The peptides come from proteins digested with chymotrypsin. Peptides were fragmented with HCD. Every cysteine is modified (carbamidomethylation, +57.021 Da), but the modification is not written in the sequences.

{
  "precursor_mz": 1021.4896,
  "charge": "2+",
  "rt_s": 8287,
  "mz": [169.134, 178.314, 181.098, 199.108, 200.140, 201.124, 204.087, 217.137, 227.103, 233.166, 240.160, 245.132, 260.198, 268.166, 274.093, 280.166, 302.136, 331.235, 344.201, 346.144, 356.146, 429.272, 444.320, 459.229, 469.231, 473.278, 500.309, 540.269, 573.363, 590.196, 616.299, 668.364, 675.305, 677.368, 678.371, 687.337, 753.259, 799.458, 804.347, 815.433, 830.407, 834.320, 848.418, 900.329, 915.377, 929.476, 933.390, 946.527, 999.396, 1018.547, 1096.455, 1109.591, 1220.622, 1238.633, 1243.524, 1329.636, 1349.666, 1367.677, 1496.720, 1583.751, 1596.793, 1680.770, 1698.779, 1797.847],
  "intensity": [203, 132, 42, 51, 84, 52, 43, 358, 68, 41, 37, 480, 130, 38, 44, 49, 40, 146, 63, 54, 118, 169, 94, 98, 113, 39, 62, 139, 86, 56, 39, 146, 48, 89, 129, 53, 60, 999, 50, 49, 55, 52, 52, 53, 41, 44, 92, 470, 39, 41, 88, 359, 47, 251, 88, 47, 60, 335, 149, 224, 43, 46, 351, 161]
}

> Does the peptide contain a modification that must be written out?
The answer is no.

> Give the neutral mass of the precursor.
With 1.00728 as the proton mass, (m/z − 1.00728) × 2 = 2040.965 Da.

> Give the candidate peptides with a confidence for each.
LMVDSEEEYFPEEIAKL [0.99]

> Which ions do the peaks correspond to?
260.198 y(2), 331.235 y(3), 444.320 y(4), 573.363 y(5), 799.458 y(7), 946.527 y(8), 1109.591 y(9), 1238.633 y(10), 1367.677 y(11), 1496.720 y(12), 1583.751 y(13), 1698.779 y(14), 1797.847 y(15), 245.132 b(2), 344.201 b(3), 459.229 b(4), 675.305 b(6), 804.347 b(7), 933.390 b(8), 1096.455 b(9), 1243.524 b(10), 1220.622 y(10)-18, 1349.666 y(11)-18, 1680.770 y(14)-18, 915.377 b(8)-18, 217.137 a(2), 199.108 PE-28 internal, 200.140 AK internal, 227.103 PE internal, 302.136 VDS internal, 346.144 MVD internal, 356.146 PEE internal, 469.231 PEEI internal, 540.269 PEEIA internal, 668.364 PEEIAK internal